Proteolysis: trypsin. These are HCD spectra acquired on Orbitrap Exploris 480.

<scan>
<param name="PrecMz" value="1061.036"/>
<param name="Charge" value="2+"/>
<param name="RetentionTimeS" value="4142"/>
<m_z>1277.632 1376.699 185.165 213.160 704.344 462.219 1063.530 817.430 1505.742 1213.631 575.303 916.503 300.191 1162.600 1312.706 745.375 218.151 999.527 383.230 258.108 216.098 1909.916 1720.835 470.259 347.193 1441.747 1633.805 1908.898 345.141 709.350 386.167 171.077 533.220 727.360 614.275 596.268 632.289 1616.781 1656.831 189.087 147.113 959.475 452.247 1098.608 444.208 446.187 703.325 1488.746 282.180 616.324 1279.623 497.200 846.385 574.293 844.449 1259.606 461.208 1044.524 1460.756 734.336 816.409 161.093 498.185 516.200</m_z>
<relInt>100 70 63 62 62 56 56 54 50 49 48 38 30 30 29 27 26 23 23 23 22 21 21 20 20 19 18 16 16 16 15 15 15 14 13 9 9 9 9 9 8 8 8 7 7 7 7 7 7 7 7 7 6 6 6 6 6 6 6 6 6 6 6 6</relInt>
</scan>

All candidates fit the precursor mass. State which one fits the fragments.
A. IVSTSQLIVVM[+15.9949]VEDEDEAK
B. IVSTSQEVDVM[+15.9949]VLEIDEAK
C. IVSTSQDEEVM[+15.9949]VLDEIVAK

The answer is IVSTSQEVDVM[+15.9949]VLEIDEAK, option B.

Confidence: 0.99
Peak assignments: 1277.632 is y11, 1376.699 is y12, 185.165 is a2, 213.160 is b2, 704.344 is y6, 462.219 is y4, 1063.530 is y9, 817.430 is y7, 1505.742 is y13, 1213.631 is y11-CH4SO, 575.303 is y5, 916.503 is y8, 300.191 is b3, 1162.600 is y10, 1312.706 is y12-CH4SO, 745.375 is b7, 218.151 is y2, 383.230 is b4-H2O, 258.108 is QE internal, 216.098 is SQ internal, 1909.916 is y17 isotope, 1720.835 is y15, 470.259 is b5-H2O, 347.193 is y3, 1441.747 is y13-CH4SO, 1633.805 is y14, 1908.898 is y17, 345.141 is SQE internal, 171.077 is ST-H2O internal, 727.360 is b7-H2O, 1616.781 is y14-NH3, 1656.831 is y15-CH4SO, 189.087 is ST internal, 147.113 is y1, 959.475 is b9, 1098.608 is y10-CH4SO, 444.208 is y4-H2O, 446.187 is TSQE internal, 282.180 is b3-H2O, 616.324 is b6, 844.449 is b8, 1259.606 is y11-H2O, 461.208 is VDVM[+15.9949] internal, 161.093 is ST-CO internal